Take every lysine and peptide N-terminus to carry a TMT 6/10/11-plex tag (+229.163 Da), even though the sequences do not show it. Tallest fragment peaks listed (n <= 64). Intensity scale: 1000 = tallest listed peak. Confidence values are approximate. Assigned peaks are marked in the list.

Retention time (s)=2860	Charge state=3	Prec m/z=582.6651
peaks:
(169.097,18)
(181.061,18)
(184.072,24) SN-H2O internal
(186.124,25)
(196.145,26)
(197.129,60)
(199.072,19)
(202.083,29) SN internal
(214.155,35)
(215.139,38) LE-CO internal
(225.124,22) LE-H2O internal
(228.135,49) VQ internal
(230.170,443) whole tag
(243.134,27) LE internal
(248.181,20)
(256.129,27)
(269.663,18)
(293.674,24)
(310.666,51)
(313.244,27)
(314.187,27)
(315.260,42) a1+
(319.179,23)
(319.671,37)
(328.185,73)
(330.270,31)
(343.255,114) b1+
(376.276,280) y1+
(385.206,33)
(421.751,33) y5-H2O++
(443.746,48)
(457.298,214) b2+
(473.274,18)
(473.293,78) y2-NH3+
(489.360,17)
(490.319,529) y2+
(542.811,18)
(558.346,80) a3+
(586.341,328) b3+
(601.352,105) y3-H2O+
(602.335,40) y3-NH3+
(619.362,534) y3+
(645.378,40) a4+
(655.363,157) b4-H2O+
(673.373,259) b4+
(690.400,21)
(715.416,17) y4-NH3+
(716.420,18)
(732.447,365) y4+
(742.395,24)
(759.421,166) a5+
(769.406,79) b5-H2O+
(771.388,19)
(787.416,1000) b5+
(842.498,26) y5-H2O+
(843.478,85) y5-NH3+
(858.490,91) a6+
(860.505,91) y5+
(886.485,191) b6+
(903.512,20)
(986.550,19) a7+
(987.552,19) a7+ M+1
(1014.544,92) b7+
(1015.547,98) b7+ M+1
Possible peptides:
1) LNESNVQLENK	99%
Mods: only the fixed ones
Calculated mass: 1744.9725 Da
Explained intensity: 88%
Cleavages seen: 10 of 10
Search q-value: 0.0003
Order not fixed by the main ion series: none

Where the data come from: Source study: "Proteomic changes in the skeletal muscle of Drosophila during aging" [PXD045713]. Sample from Drosophila melanogaster. Protein cleavage by trypsin. Acquisition details: instrument Orbitrap Fusion, fragmentation HCD.